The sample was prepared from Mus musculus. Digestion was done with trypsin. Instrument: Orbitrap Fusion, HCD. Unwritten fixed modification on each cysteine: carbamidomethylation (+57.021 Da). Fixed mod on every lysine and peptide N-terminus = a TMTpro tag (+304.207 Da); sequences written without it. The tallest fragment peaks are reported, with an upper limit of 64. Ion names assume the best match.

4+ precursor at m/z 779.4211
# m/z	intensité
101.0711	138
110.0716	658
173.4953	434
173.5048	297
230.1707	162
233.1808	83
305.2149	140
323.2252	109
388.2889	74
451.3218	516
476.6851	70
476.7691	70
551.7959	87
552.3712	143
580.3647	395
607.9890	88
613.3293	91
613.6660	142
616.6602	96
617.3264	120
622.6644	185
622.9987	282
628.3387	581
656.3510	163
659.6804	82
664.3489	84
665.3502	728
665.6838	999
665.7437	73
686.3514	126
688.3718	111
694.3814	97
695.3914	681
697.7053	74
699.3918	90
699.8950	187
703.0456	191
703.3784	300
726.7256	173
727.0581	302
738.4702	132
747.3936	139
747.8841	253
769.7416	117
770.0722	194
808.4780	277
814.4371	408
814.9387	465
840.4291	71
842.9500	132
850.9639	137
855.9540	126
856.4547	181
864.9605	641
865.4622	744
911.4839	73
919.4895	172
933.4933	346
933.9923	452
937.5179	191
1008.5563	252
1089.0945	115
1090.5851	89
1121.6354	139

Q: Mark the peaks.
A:
* 101.0711 = immonium Q
* 110.0716 = immonium H
* 305.2149 = cleaved tag
* 451.3218 = y1
* 551.7959 = b7^2
* 580.3647 = y2
* 622.6644 = b14^3
* 622.9987 = b14^3+i
* 664.3489 = b3
* 665.3502 = b15^3
* 665.6838 = b15^3+i
* 695.3914 = y3
* 699.3918 = b10^2
* 703.0456 = b16^3
* 703.3784 = b16^3+i
* 726.7256 = b17^3
* 727.0581 = b17^3+i
* 769.7416 = b18^3
* 770.0722 = b18^3+i
* 808.4780 = y4
* 814.4371 = b12^2
* 814.9387 = b12^2+i
* 855.9540 = b13-H2O^2
* 856.4547 = b13-NH3^2
* 864.9605 = b13^2
* 865.4622 = b13^2+i
* 933.4933 = b14^2
* 933.9923 = b14^2+i
* 937.5179 = y5
* 1008.5563 = y6
* 1121.6354 = y7

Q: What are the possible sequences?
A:
1. EETPGQRPVVTETHQLAELN(+0.98)EK, probability 99%

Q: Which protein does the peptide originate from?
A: Serine/arginine repetitive matrix protein 2 (Srrm2, Q8BTI8), residues 109 to 130.

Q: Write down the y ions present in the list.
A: y1, y2, y3, y4, y5, y6 and y7.

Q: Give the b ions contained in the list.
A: b3, b7, b10, b12, b13, b14, b15, b16, b17 and b18.

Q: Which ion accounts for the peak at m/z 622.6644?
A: m/z: 622.6644 | Ion: b14^3 | Description: the first 14 residues (EETPGQRPVVTETH), charge 3+